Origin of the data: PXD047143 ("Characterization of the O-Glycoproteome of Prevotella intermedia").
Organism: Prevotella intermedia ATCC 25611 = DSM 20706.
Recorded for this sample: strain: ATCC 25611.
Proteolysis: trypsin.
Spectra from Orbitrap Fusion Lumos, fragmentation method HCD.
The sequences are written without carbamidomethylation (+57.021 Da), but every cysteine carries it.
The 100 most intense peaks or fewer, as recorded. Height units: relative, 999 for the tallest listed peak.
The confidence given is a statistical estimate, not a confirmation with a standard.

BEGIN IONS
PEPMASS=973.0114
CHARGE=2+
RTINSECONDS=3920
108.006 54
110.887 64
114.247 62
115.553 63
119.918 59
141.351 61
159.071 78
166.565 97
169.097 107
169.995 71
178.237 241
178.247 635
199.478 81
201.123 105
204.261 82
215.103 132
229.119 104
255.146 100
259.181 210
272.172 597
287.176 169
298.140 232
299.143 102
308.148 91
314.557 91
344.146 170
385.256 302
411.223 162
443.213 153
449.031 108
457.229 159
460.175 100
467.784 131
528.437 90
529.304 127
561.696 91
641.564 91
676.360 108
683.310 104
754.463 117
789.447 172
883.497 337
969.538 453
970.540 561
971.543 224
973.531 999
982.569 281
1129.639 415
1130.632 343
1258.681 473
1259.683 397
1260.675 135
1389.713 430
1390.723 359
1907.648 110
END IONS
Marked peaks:
m/z 215.10: b2
m/z 255.15: y2-17
m/z 272.17: y2
m/z 344.15: internal DLD
m/z 385.26: y3
m/z 443.21: b4
m/z 457.23: internal DLDL
m/z 754.46: y6
m/z 883.50: y7
m/z 982.57: y8
m/z 1129.64: y9
m/z 1258.68: y10
m/z 1259.68: y10 13C
m/z 1389.71: y11
m/z 1390.72: y11 13C
Proposed peptide: VDLDLMEFVEQQILPR
Confidence: 0.99
Other contenders: none
Modified residues: none; Elemental formula: C87H141N21O27S; Calculated mass: 1944.0026 Da; Explained intensity: 39%; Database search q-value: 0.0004; Precursor neutral mass: 1944.008 Da; Residues the ladder does not order: V1-D2, L3-D4, Q11-I13, P15-R16